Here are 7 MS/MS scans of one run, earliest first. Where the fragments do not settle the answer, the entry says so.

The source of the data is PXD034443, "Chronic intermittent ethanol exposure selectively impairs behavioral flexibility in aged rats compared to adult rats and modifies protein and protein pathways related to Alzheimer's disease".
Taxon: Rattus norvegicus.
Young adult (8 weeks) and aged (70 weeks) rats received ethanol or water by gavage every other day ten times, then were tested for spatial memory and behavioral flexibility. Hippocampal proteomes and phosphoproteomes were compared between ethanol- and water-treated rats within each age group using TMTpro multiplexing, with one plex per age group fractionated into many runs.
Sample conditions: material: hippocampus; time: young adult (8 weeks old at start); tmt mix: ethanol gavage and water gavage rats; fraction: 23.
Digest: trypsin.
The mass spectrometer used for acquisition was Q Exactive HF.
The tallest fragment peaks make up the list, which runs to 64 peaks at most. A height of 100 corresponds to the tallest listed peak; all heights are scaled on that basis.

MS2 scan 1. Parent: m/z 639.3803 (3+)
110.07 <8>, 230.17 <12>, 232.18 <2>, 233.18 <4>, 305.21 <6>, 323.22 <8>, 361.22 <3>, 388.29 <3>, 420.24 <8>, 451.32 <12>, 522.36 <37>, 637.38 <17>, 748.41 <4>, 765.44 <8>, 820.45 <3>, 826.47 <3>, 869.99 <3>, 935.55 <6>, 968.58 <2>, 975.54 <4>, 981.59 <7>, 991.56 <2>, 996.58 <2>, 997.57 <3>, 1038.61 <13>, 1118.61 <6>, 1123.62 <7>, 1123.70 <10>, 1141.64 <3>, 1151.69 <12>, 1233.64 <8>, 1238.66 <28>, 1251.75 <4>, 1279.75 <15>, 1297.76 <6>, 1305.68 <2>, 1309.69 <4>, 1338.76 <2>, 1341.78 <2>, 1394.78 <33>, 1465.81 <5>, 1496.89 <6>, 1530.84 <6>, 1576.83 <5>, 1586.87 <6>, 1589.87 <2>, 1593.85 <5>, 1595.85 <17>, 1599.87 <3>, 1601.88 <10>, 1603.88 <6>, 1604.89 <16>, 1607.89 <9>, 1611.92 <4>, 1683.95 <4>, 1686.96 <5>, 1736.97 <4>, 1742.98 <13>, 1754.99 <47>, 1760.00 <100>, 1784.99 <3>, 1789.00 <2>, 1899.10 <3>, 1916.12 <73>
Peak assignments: 451.32 (y1+) | 522.36 (y2+) | 637.38 (y3+) | 765.44 (y4+) | 935.55 (y6+) | 1496.89 (y8+) | 420.24 (b1+) | 981.59 (b3+) | 1038.61 (b4+) | 1151.69 (b5+) | 1279.75 (b6+) | 1394.78 (b7+) | 1465.81 (b8+) | 748.41 (y4-NH3+) | 1123.70 (a5+) | 1251.75 (a6+) | 1916.12 (parent+) | 305.21 (whole tag)
ID: [+304.2071]-DK[+304.2071]EGIQN[+0.9840]AK[+304.2071]
Certainty: near certain
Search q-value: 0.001

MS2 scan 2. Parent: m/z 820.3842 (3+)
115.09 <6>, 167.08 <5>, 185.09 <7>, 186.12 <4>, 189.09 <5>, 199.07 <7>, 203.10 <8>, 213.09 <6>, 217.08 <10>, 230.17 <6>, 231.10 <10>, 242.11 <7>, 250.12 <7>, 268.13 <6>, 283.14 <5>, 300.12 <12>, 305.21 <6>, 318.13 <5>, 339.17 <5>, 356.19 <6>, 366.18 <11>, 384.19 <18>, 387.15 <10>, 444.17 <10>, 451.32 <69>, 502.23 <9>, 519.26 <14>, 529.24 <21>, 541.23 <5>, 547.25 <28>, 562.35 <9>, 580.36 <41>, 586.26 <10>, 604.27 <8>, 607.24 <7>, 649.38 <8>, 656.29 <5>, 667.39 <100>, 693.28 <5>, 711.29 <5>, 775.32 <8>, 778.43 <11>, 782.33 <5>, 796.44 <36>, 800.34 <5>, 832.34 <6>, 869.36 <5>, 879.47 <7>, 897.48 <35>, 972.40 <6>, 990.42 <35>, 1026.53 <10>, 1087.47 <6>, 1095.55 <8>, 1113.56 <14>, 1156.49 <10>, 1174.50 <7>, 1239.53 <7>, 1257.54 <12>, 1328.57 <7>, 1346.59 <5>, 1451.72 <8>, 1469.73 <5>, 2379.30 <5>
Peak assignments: 451.32 (y1+) | 580.36 (y2+) | 667.39 (y3+) | 796.44 (y4+) | 897.48 (y5+) | 1026.53 (y6+) | 1113.56 (y7+) | 1469.73 (y11+) | 384.19 (b5+) | 547.25 (b6+) | 604.27 (b7+) | 990.42 (b11+) | 1087.47 (b12+) | 1174.50 (b13+) | 1346.59 (b15+) | 562.35 (y2-H2O+) | 649.38 (y3-H2O+) | 778.43 (y4-H2O+) | 879.47 (y5-H2O+) | 1095.55 (y7-H2O+) | 1451.72 (y11-H2O+) | 366.18 (b5-H2O+) | 529.24 (b6-H2O+) | 586.26 (b7-H2O+) | 972.40 (b11-H2O+) | 1156.49 (b13-H2O+) | 1257.54 (b14-H2O+) | 1328.57 (b15-H2O+) | 356.19 (a5+) | 519.26 (a6+) | 167.08 (PS-H2O internal) | 185.09 (PS internal) | 189.09 (ST internal) | 199.07 (SE-H2O internal) | 203.10 (ET-CO internal) | 213.09 (DP internal) | 217.08 (SE internal) | 231.10 (ET internal) | 242.11 (GPS internal) | 283.14 (GGPA internal) | 300.12 (SDP internal) | 318.13 (SET internal) | 387.15 (PSSD internal) | 305.21 (whole tag)
ID: TGGPAYGPSSDPSTASETESEK[+304.2071]
Certainty: near certain
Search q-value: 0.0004

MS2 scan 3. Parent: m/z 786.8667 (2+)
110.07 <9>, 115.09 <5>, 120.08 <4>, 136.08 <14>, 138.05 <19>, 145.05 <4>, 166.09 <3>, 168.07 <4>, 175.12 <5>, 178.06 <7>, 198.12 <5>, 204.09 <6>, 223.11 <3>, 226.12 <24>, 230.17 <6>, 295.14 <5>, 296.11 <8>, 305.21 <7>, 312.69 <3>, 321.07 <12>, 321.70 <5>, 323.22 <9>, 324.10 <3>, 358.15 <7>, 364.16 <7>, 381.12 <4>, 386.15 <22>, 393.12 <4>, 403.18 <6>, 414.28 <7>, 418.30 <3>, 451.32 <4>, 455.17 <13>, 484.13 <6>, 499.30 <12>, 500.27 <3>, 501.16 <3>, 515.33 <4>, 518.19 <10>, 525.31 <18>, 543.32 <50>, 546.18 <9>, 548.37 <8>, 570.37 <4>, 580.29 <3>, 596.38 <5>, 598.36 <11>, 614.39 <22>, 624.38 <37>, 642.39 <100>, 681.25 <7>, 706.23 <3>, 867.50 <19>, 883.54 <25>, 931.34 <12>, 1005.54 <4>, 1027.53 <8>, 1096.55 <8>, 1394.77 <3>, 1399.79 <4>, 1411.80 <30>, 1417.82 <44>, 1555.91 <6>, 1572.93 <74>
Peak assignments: 166.09 (y1+) | 223.11 (y2+) | 706.23 (y5+) | 931.34 (y7+) | 543.32 (b2+) | 642.39 (b3+) | 867.50 (b5+) | 1027.53 (b6+) | 525.31 (b2-H2O+) | 624.38 (b3-H2O+) | 414.28 (a1+) | 515.33 (a2+) | 614.39 (a3+) | 381.12 (C[+57.0215]YG internal) | 386.15 (PQC[+57.0215] internal) | 484.13 (C[+57.0215]C[+57.0215]Y internal) | 546.18 (PQC[+57.0215]C[+57.0215] internal) | 110.07 (imm(H)) | 120.08 (imm(F)) | 136.08 (imm(Y)) | 305.21 (whole tag)
ID: [+304.2071]-HTVPQC[+57.0215]C[+57.0215]YGF
Certainty: near certain
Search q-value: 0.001 | Peptide ends: one end was not made by the enzyme

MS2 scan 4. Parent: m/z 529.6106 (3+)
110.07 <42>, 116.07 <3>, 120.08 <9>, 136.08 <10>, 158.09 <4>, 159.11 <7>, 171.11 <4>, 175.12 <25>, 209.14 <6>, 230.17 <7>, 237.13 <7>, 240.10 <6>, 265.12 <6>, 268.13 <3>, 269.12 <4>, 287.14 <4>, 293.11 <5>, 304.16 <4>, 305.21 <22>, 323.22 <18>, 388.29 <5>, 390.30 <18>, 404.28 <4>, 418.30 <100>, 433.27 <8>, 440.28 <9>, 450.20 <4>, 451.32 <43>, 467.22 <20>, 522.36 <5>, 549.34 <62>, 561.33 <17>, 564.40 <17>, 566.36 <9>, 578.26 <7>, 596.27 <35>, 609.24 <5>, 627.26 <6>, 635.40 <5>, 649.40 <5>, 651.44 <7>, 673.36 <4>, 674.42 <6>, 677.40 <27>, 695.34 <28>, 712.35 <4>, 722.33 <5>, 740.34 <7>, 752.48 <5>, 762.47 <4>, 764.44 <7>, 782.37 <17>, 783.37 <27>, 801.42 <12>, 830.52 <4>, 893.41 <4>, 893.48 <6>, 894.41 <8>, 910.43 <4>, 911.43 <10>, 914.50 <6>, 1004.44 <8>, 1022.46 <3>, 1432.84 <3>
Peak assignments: 175.12 (y1+) | 304.16 (y2+) | 467.22 (y3+) | 596.27 (y4+) | 695.34 (y5+) | 782.37 (y6+) | 910.43 (y7+) | 418.30 (b1+) | 549.34 (b2+) | 677.40 (b3+) | 158.09 (y1-NH3+) | 287.14 (y2-NH3+) | 450.20 (y3-NH3+) | 578.26 (y4-H2O+) | 390.30 (a1+) | 649.40 (a3+) | 265.12 (EY-CO internal) | 293.11 (EY internal) | 136.08 (imm(Y)) | 305.21 (whole tag)
ID: [+304.2071]-LMQQSVEYER
Certainty: near certain
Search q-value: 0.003 | Peptide ends: one end was not made by the enzyme

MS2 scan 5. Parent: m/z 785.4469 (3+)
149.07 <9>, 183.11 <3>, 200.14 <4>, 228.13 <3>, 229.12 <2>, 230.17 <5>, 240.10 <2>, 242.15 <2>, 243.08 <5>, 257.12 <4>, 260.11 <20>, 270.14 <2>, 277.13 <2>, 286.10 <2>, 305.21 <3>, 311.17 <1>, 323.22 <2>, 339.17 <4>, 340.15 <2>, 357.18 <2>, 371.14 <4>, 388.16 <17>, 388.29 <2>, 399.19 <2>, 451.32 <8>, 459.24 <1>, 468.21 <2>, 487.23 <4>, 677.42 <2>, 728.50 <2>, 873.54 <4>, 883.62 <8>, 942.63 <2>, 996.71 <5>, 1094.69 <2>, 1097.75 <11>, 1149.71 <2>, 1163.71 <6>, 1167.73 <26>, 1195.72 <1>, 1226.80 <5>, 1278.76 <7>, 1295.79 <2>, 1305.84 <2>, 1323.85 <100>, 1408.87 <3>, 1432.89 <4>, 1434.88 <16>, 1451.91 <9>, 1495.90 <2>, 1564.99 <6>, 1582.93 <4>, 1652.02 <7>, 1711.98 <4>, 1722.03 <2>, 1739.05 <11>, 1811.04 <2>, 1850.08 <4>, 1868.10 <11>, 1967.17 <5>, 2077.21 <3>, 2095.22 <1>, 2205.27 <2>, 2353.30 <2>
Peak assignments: 451.32 (y1+) | 883.62 (y2+) | 996.71 (y3+) | 1097.75 (y4+) | 1226.80 (y5+) | 1323.85 (y6+) | 1451.91 (y7+) | 1564.99 (y8+) | 1652.02 (y9+) | 1739.05 (y10+) | 1868.10 (y11+) | 1967.17 (y12+) | 2095.22 (y13+) | 260.11 (b2+) | 388.16 (b3+) | 487.23 (b4+) | 1305.84 (y6-H2O+) | 1434.88 (y7-NH3+) | 1722.03 (y10-NH3+) | 1850.08 (y11-H2O+) | 2077.21 (y13-H2O+) | 2205.27 (y14-H2O+) | 243.08 (b2-NH3+) | 371.14 (b3-NH3+) | 459.24 (a4+) | 200.14 (QV-CO internal) | 228.13 (QV internal) | 229.12 (VE internal) | 242.15 (LQ internal) | 257.12 (QQ internal) | 339.17 (QVE-H2O internal) | 357.18 (QVE internal) | 873.54 (PETLK[+304.2071] internal) | 305.21 (whole tag)
ID: MQQVESSLQPETLK[+304.2071]K[+304.2071]
Certainty: near certain
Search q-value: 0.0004

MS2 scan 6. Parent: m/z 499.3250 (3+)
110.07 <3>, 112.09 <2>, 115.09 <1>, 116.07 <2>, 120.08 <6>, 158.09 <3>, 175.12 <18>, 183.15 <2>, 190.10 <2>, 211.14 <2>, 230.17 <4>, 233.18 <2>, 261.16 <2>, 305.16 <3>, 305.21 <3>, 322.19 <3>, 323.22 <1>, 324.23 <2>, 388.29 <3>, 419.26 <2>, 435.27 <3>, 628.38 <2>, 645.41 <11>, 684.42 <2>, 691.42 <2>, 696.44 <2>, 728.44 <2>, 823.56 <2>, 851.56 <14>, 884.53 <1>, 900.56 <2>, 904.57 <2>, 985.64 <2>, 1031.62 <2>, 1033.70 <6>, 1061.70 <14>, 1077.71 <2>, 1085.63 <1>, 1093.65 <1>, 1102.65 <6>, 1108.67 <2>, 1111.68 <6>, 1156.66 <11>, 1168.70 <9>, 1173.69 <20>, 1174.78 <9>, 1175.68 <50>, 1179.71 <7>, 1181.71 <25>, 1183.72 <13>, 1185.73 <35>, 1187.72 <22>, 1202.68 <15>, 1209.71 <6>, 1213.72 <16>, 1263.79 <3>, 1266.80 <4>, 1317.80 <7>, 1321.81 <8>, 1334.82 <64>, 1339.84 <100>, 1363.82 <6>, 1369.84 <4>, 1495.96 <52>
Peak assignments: 175.12 (y1+) | 322.19 (y2+) | 435.27 (y3+) | 645.41 (y5+) | 1077.71 (y6+) | 419.26 (b1+) | 851.56 (b2+) | 1061.70 (b4+) | 1174.78 (b5+) | 158.09 (y1-NH3+) | 305.16 (y2-NH3+) | 628.38 (y5-NH3+) | 823.56 (a2+) | 1033.70 (a4+) | 1495.96 (parent+) | 112.09 (imm(R-NH3)) | 120.08 (imm(F)) | 305.21 (whole tag)
ID: [+304.2071]-NK[+304.2071]PLLFR
Certainty: likely

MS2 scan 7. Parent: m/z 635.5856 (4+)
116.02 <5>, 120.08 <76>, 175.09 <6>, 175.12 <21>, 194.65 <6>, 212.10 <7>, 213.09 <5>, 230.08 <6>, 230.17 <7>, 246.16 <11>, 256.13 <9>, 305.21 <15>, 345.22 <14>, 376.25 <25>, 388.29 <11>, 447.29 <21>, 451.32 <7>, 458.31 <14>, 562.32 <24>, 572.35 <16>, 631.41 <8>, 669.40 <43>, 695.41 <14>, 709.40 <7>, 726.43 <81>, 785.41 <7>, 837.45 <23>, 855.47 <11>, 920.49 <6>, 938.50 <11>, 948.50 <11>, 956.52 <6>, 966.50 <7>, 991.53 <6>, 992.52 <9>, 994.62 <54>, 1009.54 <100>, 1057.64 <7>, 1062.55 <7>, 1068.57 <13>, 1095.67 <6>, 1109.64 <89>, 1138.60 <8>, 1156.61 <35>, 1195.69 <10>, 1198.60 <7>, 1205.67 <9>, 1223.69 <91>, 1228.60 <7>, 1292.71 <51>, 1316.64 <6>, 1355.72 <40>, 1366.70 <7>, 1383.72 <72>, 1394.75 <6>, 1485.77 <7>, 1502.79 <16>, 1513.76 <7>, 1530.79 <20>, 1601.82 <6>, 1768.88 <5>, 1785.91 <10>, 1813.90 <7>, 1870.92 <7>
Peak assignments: 175.12 (y1+) | 246.16 (y2+) | 345.22 (y3+) | 458.31 (y4+) | 572.35 (y5+) | 669.40 (y6+) | 726.43 (y7+) | 855.47 (y8+) | 938.50 (y9+) | 1009.54 (y10+) | 1156.61 (y11+) | 1316.64 (y12+) | 376.25 (b1+) | 447.29 (b2+) | 562.32 (b3+) | 994.62 (b4+) | 1109.64 (b5+) | 1223.69 (b6+) | 1383.72 (b7+) | 1530.79 (b8+) | 1601.82 (b9+) | 1813.90 (b11+) | 1870.92 (b12+) | 709.40 (y7-NH3+) | 837.45 (y8-H2O+) | 920.49 (y9-H2O+) | 991.53 (y10-H2O+) | 992.52 (y10-NH3+) | 1138.60 (y11-H2O+) | 1205.67 (b6-H2O+) | 1366.70 (b7-NH3+) | 1513.76 (b8-NH3+) | 1195.69 (a6+) | 1355.72 (a7+) | 1502.79 (a8+) | 1785.91 (a11+) | 212.10 (PN internal) | 213.09 (T[-18.0106]E internal) | 230.08 (DN internal) | 120.08 (imm(F)) | 305.21 (whole tag)
ID: [+304.2071]-AADK[+304.2071]DNC[+57.0215]FAT[-18.0106]EGPNLVAR
Certainty: very likely
Runners-up: [+304.2071]-AADK[+304.2071]DNC[+57.0215]FATE[-18.0106]GPNLVAR [long shot]